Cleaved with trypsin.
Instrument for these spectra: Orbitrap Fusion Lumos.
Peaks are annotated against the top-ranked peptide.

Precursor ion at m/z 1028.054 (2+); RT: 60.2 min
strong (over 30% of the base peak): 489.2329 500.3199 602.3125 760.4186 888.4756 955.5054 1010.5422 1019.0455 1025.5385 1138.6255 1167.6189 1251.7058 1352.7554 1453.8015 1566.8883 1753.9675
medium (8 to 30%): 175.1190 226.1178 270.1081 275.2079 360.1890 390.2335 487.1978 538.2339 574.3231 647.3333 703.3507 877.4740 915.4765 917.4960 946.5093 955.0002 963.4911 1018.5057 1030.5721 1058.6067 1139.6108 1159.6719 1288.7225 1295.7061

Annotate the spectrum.
y3: 390.2335
y5: 647.3333
y6: 760.4186
y7: 888.4756
y8: 1025.5385
y9: 1138.6255
y10: 1251.7058
y11: 1352.7554
y12: 1453.8015
y13: 1566.8883
b4: 360.1890
b5: 489.2329
b6: 602.3125
b7: 703.3507
b9: 917.4960
b10: 1030.5721
b11: 1167.6189
b12: 1295.7061
b17^2: 955.0002
b17-NH3^2: 946.5093
a6: 574.3231
precursor-H2O^2: 1019.0455
b17^2 M+1: 955.5054

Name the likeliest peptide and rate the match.
SSKGELTTLIHQLQEKDK (99%)

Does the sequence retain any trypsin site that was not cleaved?
2 in total, after K3 and K16.

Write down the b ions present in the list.
b4, b5, b6, b7, b9, b10, b11, b12 and b17.